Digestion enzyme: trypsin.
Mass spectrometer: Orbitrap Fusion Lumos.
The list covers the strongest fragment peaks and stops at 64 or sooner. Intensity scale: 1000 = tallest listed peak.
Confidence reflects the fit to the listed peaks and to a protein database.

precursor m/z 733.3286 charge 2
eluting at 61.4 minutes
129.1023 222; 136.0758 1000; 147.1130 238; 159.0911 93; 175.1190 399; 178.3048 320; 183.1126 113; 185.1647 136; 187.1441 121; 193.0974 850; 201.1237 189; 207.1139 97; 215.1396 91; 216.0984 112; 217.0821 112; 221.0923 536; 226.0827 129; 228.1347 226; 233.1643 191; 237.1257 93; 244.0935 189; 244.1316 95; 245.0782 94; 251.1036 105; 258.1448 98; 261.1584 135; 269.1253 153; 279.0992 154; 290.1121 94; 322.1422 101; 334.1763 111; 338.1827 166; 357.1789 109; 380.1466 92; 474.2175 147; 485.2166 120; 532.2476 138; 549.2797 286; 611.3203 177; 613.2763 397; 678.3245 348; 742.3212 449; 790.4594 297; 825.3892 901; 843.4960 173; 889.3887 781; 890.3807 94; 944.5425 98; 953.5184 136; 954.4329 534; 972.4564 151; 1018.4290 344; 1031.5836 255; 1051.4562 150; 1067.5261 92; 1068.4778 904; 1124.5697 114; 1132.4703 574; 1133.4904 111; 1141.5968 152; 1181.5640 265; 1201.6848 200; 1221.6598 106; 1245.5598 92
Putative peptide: GYLNEFEQM[Oxidation]YR (0.99)
Chemical formula: C65H92N16O21S
Monoisotopic mass: 1464.6344 Da
Precursor mass error: +5.6 ppm
Matched intensity: 59%
Bond coverage: 9 of 10
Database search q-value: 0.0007
Measured neutral mass: 1464.643 Da
Residues whose order the peaks leave open: G1-Y2
Fragment assignments:
m/z 175.1190: y1+ +R
m/z 338.1827: y2+ +Y
m/z 485.2166: y3+ +M[Oxidation]
m/z 613.2763: y4+ +Q
m/z 742.3212: y5+ +E
m/z 889.3887: y6+ +F
m/z 1018.4290: y7+ +E
m/z 1132.4703: y8+ +N
m/z 1245.5598: y9+ +L
m/z 221.0923: b2+ +GY
m/z 334.1763: b3+ +L
m/z 549.2797: y4-CH4SO+
m/z 678.3245: y5-CH4SO+
m/z 825.3892: y6-CH4SO+
m/z 954.4329: y7-CH4SO+
m/z 1068.4778: y8-CH4SO+
m/z 1181.5640: y9-CH4SO+
m/z 193.0974: a2+
m/z 357.1789: internal LNE
m/z 136.0758: immonium Y